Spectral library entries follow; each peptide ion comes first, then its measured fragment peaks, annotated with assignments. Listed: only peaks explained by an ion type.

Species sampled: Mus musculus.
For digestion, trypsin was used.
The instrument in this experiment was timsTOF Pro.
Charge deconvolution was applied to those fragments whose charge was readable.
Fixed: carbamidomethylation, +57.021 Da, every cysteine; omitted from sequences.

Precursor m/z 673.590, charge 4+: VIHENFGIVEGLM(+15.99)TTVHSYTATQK
258.148 6 y2-NH3+
300.155 5 EGL internal
548.302 7 y5+
651.334 6 y18+++
683.326 4 y12-H2O++
769.401 7 a7+
797.394 100 b7+
841.896 10 y15++
882.482 5 a8+
891.438 8 y16++
910.479 46 b8+
935.465 5 y8+
1034.521 7 y9+
1135.570 9 y10+
1236.611 14 y11+
1319.650 8 y12-CH4SO+
1383.663 15 y12+
1496.741 11 y13+
1553.761 41 y14+
1717.876 7 y16-CH4SO+
Assignment confidence: 0.99